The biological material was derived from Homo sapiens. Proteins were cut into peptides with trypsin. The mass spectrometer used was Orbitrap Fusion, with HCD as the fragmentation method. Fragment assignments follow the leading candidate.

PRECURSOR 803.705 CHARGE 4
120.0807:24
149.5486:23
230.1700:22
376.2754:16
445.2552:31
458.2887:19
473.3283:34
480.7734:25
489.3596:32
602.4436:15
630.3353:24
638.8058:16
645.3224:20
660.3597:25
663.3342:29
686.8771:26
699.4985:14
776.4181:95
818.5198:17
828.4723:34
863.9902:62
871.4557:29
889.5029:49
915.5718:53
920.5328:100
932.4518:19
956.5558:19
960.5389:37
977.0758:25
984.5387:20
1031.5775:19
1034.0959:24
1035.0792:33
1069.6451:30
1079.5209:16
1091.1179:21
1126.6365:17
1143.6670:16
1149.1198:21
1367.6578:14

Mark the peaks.
489.36: y(2) +K[TMT6plex]L, 602.44: y(3) +L, 818.52: y(5) +SE, 915.57: y(6) +P, 458.29: y(6)^2+, 1143.67: y(8) +PM, 828.47: y(13)^2+, 863.99: y(14)^2+ +A, 920.53: y(15)^2+ +L, 977.08: y(16)^2+ +L, 1034.10: y(17)^2+ +N, 1091.12: y(18)^2+ +N, 1126.64: y(19)^2+ +A, 663.33: b(4), 776.42: b(5) +L, 889.50: b(6) +L, 960.54: b(7) +A, 1031.58: b(8) +A, 1035.08: b(18)^2+, 1149.12: b(20)^2+ +PM, 645.32: b(4)-H2O, 230.17: whole tag

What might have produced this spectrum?
[TMT6plex]-NTMSLLAANNLLAGLRGEPMPSELK[TMT6plex]L (99%)

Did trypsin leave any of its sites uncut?
Yes; the enzyme missed 2, after R16 and K25.

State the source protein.
Glyoxylate reductase/hydroxypyruvate reductase (GRHPR, Q9UBQ7), residues 303 to 328.

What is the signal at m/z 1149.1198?
The signal at m/z 1149.1198 corresponds to b(20)^2+, namely the first 20 residues (NTMSLLAANNLLAGLRGEPM), charge 2+.

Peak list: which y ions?
y2, y3, y5, y6, y8, y13, y14, y15, y16, y17, y18 and y19.